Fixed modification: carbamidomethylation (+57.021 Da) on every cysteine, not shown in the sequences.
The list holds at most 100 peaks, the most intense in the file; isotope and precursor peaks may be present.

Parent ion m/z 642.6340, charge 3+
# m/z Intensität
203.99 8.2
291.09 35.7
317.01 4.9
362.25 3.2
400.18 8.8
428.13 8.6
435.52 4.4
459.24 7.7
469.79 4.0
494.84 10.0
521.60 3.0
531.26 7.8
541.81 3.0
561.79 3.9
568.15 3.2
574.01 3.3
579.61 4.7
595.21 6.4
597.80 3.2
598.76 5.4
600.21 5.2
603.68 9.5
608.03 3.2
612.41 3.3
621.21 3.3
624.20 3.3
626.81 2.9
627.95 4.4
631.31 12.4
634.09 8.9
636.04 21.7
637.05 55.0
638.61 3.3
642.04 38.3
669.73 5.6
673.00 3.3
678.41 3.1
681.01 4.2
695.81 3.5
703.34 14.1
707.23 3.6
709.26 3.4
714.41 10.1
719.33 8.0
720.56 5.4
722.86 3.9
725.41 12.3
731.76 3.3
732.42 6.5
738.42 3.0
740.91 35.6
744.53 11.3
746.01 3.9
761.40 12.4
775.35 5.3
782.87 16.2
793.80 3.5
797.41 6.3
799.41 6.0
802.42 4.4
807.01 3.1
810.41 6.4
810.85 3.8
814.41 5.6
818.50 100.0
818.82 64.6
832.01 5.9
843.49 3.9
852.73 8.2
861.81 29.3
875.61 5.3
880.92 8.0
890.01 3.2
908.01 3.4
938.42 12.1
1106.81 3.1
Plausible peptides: {"ECGVPTCLAFAMNLASGK": "90%"}
Elemental formula: C81H132N22O26S3
Precursor mass error: -2.3 ppm
Observed mass: 1924.880 Da
Residues whose order the peaks leave open: E1-V4, P5-C7, L8-A9, F10-A11, M12-L14, G17-K18
Fragment annotation: 203.99 -> y2, 291.09 -> y3, 362.25 -> y4, 938.42 -> y9, 469.79 -> y9(2+), 561.79 -> y11(2+), 740.91 -> y14(2+), 494.84 -> b9(2+), 603.68 -> b11(2+), 782.87 -> b14(2+), 818.50 -> b15(2+), 861.81 -> b16(2+), 703.34 -> y7-17, 428.13 -> b4-18, 852.73 -> b16-18(2+)

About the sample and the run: The biological source of the sample is Desulfosarcina variabilis str. Montpellier. Conditions of this sample: strain: 3be13; material: cell pellet. Proteolysis: trypsin. What were the spectra measured on? Bruker Daltonics amaZon series. Fragments were measured at unit resolution, so match them within 0.5 m/z.